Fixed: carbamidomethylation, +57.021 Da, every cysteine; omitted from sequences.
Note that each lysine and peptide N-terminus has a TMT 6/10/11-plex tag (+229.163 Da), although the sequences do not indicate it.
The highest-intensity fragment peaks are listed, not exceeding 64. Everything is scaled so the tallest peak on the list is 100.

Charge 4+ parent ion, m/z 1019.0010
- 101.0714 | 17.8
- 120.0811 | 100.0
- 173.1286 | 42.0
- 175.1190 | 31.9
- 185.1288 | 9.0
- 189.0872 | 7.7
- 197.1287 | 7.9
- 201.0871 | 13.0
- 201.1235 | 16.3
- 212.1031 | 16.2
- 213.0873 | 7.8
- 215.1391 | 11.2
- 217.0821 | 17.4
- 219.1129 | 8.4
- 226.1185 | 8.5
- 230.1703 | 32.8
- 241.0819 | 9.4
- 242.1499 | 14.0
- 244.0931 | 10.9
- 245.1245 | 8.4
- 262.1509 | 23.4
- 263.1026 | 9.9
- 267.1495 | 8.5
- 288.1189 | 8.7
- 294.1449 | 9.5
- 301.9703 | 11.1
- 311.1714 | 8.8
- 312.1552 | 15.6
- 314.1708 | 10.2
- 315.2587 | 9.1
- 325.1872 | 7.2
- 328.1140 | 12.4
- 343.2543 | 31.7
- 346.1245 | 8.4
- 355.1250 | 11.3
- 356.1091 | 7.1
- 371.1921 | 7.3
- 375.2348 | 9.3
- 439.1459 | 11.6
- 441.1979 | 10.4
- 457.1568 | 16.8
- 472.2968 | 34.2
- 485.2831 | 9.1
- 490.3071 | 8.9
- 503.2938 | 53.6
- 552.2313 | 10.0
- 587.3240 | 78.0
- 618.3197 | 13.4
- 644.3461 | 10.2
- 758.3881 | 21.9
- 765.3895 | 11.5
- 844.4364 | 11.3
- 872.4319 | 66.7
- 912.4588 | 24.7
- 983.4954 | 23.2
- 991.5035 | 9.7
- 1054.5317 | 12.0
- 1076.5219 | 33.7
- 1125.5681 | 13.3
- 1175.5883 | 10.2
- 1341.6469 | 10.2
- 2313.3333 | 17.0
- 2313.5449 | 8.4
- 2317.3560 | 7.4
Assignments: [(175.1190, "y1 +R"), (262.1509, "y2 +S"), (375.2348, "y3 +I"), (503.2938, "y4 +Q"), (618.3197, "y5 +D"), (765.3895, "y6 +F"), (912.4588, "y7 +F"), (983.4954, "y8 +A"), (1054.5317, "y9 +A"), (1125.5681, "y10 +A"), (1341.6469, "y12 +SE"), (343.2543, "b1 +I"), (472.2968, "b2 +E"), (587.3240, "b3 +D"), (644.3461, "b4 +G"), (758.3881, "b5 +N"), (872.4319, "b6 +N"), (1076.5219, "b8 +FG"), (1175.5883, "b9 +V"), (245.1245, "y2-NH3"), (485.2831, "y4-H2O"), (315.2587, "a1"), (844.4364, "a6"), (173.1286, "internal SI-CO"), (185.1288, "internal LA"), (189.0872, "internal DT-CO"), (197.1287, "internal TL-H2O"), (201.0871, "internal AE"), (201.1235, "internal SI"), (215.1391, "internal TL"), (217.0821, "internal DT"), (219.1129, "internal AF"), (242.1499, "internal IQ"), (244.0931, "internal DQ"), (263.1026, "internal FD"), (288.1189, "internal SEA"), (314.1708, "internal LAE"), (328.1140, "internal EDT-H2O"), (346.1245, "internal EDT"), (371.1921, "internal IQE"), (101.0714, "immonium Q"), (120.0811, "immonium F"), (230.1703, "cleaved tag")]
Putative peptide: IEDGNNFGVSIQEDTLAEIQTVESEAAAFFDQISR [99%]
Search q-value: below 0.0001
Organism: Drosophila melanogaster
Observed mass: 4071.975 Da

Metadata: Taxon: Drosophila melanogaster. Sample details: material: whole embryos; time: 3-5 h after egg laying (post-MZT); extract: iPOND streptavidin pull-down of EdU-labelled nascent chromatin; multiplexed conditions: EdU pulse and thymidine chase replicates. The protein sample was treated with trypsin for digestion. Method used for fragmentation: HCD.